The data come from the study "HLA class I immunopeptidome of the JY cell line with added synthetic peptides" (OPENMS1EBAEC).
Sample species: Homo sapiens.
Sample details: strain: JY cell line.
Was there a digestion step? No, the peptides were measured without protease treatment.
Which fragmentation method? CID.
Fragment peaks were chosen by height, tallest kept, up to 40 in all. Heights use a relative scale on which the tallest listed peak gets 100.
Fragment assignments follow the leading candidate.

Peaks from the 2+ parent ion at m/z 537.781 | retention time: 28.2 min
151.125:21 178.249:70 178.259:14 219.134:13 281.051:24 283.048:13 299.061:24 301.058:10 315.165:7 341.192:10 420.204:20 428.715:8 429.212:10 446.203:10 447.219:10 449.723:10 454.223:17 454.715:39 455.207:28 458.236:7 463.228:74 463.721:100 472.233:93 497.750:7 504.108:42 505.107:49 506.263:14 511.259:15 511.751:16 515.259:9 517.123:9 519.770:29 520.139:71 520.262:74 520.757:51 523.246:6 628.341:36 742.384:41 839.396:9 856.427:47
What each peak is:
* 219.134 = y2+
* 315.165 = y3-H2O+
* 341.192 = b3+
* 420.204 = b8-NH3++
* 428.715 = b8++
* 429.212 = y4-H2O+
* 447.219 = y4+
* 463.228 = b9-H2O++
* 463.721 = b9-NH3++
* 472.233 = b9++
* 515.259 = b5+
* 628.341 = b6+
* 742.384 = b7+
* 839.396 = b8-NH3+
* 856.427 = b8+
Peptide matches:
1) SPRSSLNNSL [firm]
PTMs: none
Molecular formula: C43H75N15O17
Theoretical neutral mass: 1073.5465 Da
Explained intensity: 42%
Backbone bonds with an ion: 6 of 9
Species: Homo sapiens
Observed mass: 1073.547 Da
Residues whose order the peaks leave open: S1-R3